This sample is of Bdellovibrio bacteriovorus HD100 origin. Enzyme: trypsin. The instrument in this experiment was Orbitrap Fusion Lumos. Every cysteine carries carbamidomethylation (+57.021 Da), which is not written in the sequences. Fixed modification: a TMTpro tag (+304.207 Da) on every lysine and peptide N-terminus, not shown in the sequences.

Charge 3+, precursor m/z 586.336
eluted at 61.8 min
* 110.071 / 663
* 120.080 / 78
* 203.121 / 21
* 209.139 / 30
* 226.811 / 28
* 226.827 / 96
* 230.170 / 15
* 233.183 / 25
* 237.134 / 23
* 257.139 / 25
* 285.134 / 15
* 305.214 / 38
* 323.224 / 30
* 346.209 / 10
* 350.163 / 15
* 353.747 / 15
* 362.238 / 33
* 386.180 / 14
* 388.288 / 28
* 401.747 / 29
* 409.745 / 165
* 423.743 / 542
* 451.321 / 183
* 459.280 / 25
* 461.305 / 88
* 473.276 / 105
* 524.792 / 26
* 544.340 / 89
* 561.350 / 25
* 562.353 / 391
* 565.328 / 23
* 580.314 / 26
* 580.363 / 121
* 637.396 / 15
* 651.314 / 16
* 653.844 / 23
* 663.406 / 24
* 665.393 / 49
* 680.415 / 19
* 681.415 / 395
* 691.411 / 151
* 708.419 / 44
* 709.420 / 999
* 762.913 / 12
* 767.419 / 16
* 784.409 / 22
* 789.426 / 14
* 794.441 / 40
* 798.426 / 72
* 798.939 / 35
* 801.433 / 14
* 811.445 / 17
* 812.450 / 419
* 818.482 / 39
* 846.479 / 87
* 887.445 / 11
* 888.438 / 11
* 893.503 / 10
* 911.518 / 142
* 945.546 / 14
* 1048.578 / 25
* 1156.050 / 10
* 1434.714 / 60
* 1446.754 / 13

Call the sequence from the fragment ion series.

Taking the precursor at m/z 586.336 with its charge of 3+, we get a neutral mass of 1755.986 Da.

y ladder, read from the C-terminal end, beginning with water plus a proton (19.018):
y1 451.321: +432.303 = K(+304.21)
y2 580.363: +129.042 = E
y3 681.415: +101.052 = T
y4 812.450: +131.035 = M
y5 911.518: +99.068 = V
y6 1048.578: +137.060 = H
Taking the last y ion from MH+ leaves 708.42 = a stretch that the mass alone does not identify

From a start of one proton (1.007), the b ions read from the N-terminal end:
b1 362.238: +361.231 = G with the terminal +304.21
b2 461.305: +99.067 = V
b3 562.353: +101.048 = T
b4 709.420: +147.067 = F
b5 846.479: +137.059 = H
b6 945.546: +99.067 = V

The match is GVTFHVMTEK (calculated mass 1755.984 Da).

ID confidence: 0.99
Fragment ions: 709.420 is b(4); 110.071 is imm(H); 423.743 is b(5)++; 812.450 is y(4); 681.415 is y(3); 562.353 is b(3); 451.321 is y(1); 691.411 is b(4)-H2O; 911.518 is y(5); 580.363 is y(2); 473.276 is b(6)++; 544.340 is b(3)-H2O; 461.305 is b(2); 846.479 is b(5); 120.080 is imm(F); 794.441 is y(4)-H2O; 818.482 is a(5); 305.214 is cleaved tag; 362.238 is b(1); 209.139 is int HV-CO; 524.792 is y(6)++; 580.314 is b(8)-H2O++; 257.139 is int FH-CO; 1048.578 is y(6); 663.406 is y(3)-H2O; 653.844 is b(9)++; 237.134 is int HV; 285.134 is int FH; 386.180 is int TFH; 945.546 is b(6); 893.503 is y(5)-H2O